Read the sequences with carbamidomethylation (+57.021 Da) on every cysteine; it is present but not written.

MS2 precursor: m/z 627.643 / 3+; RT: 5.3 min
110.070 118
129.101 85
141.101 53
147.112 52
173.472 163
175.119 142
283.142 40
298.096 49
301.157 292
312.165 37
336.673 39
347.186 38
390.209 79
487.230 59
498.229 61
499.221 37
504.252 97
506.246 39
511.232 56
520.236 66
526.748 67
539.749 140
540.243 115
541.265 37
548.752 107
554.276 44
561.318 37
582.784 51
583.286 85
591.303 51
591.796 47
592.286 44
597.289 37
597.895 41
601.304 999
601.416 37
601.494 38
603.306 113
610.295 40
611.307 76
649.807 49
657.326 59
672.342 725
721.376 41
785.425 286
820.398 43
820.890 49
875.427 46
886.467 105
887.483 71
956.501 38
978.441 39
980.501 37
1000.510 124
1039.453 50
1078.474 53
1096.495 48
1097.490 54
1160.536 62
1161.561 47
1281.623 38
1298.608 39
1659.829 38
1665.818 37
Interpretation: K[GG]NNIHCNTIAPNAGSR
Match confidence: high
Could also be: none close
Theoretical neutral mass: 1879.9071 Da; Matched intensity: 64%; Cleavages seen: 9 of 15; Source protein: Peroxisomal multifunctional enzyme type 2 (Hsd17b4, P51660); Position in protein: 184-199; Organism: Mus musculus; Residues the ladder does not order: K1-H5, A13-S15
Annotation: y1 = 175.119, y4 = 390.209, y5 = 504.252, y6 = 601.304, y6++ = 301.157, y7 = 672.342, y7++ = 336.673, y8 = 785.425, y9 = 886.467, y10 = 1000.510, y11 = 1160.536, b5 = 721.376, b7++ = 498.229, b8 = 1096.495, b8++ = 548.752, y5-NH3 = 487.230, b8-H2O = 1078.474, b8-H2O++ = 539.749, b8-NH3++ = 540.243, internal-APN = 283.142, internal-HC = 298.096, Imm-H = 110.070, b8 isotope = 1097.490

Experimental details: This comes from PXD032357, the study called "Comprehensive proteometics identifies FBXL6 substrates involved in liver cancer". Sample from Mus musculus. Protein digestion was performed with trypsin. Instrument: Orbitrap Fusion; fragmentation: HCD.